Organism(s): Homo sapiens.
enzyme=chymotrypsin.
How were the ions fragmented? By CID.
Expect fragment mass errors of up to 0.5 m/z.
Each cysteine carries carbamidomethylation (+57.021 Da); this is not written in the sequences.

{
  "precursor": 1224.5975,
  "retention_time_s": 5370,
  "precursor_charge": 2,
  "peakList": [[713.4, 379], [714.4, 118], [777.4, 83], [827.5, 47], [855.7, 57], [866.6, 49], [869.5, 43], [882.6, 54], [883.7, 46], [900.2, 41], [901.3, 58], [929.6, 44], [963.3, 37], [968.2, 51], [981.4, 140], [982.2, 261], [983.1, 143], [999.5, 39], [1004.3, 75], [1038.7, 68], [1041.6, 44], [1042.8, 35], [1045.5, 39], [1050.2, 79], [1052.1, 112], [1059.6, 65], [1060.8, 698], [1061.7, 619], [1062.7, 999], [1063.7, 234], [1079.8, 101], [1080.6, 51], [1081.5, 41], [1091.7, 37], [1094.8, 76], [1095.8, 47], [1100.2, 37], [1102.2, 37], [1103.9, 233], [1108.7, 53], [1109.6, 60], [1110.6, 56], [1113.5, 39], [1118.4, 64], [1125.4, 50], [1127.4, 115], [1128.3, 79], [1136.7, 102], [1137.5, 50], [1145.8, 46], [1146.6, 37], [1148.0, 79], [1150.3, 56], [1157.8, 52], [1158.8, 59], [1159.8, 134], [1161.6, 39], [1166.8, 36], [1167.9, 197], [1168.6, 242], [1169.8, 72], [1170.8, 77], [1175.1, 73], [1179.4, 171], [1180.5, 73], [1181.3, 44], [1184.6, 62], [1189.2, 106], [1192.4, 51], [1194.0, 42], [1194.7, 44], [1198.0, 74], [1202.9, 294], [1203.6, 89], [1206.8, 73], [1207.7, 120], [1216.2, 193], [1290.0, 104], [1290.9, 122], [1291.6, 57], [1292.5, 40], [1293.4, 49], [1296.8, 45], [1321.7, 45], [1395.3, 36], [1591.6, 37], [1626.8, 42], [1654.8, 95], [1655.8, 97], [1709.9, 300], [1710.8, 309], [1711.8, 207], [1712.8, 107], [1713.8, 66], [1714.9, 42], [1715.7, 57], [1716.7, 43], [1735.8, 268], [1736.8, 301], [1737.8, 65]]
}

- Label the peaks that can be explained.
  y7 at 777.4 | y12 at 1321.7 | y15 at 1735.8 | y18^2 at 1060.8 | b6 at 713.4 | b7 at 869.5 | b9 at 1127.4 | b8-NH3 at 981.4 | b9-H2O at 1109.6 | b14-NH3 at 1654.8 | b6 13C at 714.4 | b9 13C at 1128.3 | b14-NH3 13C at 1655.8 | y15 13C at 1736.8

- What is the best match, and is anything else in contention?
  1) VNDRLDREELCGTLPSCTVTL (high)

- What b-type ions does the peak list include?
  b6, b7 and b9.

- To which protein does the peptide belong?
  Protocadherin gamma-C3 (PCDHGC3, Q9UN70), residues 88 to 108.

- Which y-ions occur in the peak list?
  y7, y12, y15 and y18.

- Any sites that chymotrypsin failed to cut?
  The sequence shows 2: after L5 and L10.